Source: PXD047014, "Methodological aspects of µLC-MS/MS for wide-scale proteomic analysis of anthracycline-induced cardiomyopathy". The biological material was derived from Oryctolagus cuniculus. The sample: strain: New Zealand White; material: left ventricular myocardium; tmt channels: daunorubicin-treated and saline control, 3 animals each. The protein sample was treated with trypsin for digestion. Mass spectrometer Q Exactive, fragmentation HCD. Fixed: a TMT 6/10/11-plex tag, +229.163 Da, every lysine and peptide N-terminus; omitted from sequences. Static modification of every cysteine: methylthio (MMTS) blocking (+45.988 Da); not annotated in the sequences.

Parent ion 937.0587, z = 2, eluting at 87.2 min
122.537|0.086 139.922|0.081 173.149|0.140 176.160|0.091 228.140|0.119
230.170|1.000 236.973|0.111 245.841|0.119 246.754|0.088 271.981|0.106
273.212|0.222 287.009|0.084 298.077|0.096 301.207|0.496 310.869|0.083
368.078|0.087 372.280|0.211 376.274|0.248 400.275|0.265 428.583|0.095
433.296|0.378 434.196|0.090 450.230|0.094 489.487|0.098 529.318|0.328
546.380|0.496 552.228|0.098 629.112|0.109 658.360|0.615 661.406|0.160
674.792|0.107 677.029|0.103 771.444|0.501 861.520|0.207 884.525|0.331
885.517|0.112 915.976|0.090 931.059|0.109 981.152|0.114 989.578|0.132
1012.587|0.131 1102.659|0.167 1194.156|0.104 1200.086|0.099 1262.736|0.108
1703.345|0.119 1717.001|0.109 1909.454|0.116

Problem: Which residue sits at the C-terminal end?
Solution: Lysine (K)

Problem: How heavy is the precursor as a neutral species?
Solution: First m/z − 1.00728, then × 2: 1872.103 Da.

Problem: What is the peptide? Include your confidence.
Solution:
#1 AVEELLQSLDLGK: 99%

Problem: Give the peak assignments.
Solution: 376.274: y1; 433.296: y2; 546.380: y3; 661.406: y4; 861.520: y6; 989.578: y7; 1102.659: y8; 301.207: b1; 400.275: b2; 529.318: b3; 658.360: b4; 771.444: b5; 884.525: b6; 1012.587: b7; 273.212: a1; 372.280: a2; 230.170: intact tag

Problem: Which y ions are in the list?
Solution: y1, y2, y3, y4, y6, y7 and y8.

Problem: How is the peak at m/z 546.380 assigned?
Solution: For m/z 546.380, the assignment is y3: the last 3 residues (LGK), charge 1+.

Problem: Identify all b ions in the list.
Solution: b1, b2, b3, b4, b5, b6 and b7.

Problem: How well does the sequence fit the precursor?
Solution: The m/z calculates to 937.0560, so the error is +2.9 ppm.